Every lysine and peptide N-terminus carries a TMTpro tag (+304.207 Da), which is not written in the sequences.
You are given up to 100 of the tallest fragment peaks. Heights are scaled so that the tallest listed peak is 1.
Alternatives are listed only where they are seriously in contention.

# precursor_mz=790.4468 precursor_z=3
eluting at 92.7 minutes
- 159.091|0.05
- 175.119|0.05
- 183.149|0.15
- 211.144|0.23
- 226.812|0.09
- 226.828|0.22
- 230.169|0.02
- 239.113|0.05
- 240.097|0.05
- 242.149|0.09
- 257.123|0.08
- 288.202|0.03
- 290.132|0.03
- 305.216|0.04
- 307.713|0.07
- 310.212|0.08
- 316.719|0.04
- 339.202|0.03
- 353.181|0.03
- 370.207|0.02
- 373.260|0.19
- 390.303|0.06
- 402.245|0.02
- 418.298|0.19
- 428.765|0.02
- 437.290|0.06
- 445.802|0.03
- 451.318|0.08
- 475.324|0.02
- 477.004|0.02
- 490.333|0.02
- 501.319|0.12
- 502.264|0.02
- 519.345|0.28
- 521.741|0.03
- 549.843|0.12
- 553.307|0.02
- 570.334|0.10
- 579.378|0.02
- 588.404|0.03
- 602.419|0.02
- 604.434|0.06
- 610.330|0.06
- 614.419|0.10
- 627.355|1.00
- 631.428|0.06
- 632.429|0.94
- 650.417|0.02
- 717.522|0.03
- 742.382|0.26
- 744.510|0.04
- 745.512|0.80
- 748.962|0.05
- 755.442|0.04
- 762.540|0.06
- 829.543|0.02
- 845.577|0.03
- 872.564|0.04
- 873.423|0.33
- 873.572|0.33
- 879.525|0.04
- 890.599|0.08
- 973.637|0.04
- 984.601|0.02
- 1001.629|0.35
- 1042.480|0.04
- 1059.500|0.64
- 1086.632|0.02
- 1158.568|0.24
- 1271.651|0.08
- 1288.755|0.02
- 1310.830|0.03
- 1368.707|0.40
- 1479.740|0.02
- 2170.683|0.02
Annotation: imm W (159.091), y1 (175.119), int(PL-CO) (183.149), int(PL) (211.144), int(LQ) (242.149), int(QQ) (257.123), y2 (288.202), tag ion (305.216), int(PLV) (310.212), int(QPL) (339.202), int(LQQ) (370.207), a1 (390.303), y3 (402.245), b1 (418.298), b2 (519.345), y9-NH3++ (521.741), y5-NH3 (553.307), y5 (570.334), a3 (604.434), y6-NH3 (610.330), b3-H2O (614.419), y6 (627.355), b3 (632.429), a4 (717.522), y7 (742.382), b4 (745.512), a5 (845.577), y8 (873.423), b5 (873.572), a6 (973.637), b6-NH3 (984.601), b6 (1001.629), y9-NH3 (1042.480), y9 (1059.500), y10 (1158.568), y11 (1271.651), b9 (1310.830), y12 (1368.707), y13-NH3 (1479.740)
Ranking: {"ITLLQQPLVWMDGPANLR": 0.99}
Chemical formula: C102[13C]7H178N26[15N]2O28S; Theoretical neutral mass: 2368.3262 Da; Matched intensity: 80%; Cleavages seen: 16 of 17; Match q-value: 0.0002; Precursor neutral mass: 2368.319 Da; Order not shown by the fragments: P14-A15

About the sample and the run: Protease for the digest: trypsin. Data acquired on Orbitrap Fusion Lumos.